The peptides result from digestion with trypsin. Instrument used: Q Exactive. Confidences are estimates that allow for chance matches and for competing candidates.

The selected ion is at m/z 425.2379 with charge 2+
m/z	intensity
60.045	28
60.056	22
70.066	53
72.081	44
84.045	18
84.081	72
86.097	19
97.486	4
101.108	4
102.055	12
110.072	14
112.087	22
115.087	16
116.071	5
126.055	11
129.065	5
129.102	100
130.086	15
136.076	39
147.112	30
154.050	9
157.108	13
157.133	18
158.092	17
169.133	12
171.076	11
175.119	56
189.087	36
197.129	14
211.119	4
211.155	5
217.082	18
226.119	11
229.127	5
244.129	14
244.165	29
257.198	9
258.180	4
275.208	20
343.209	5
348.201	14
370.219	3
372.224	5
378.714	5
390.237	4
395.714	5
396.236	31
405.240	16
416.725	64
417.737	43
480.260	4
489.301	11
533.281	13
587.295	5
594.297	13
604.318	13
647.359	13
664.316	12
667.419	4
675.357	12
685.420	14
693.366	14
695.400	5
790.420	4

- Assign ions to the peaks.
  y(1) +R: 175.119
y(4) +YAA: 480.260
y(5) +N: 594.297
y(6) +V: 693.366
b(3) +RVN: 370.219
b(4) +Y: 533.281
b(5) +A: 604.318
b(6) +A: 675.357
y(1)-H2O: 157.108
y(1)-NH3: 158.092
y(2)-NH3: 229.127
b(5)-NH3: 587.295
a(6): 647.359
p-NH3++: 416.725
imm(V): 72.081
imm(R-NH3): 112.087
imm(Y): 136.076

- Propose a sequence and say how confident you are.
  RVNYAAR - 99%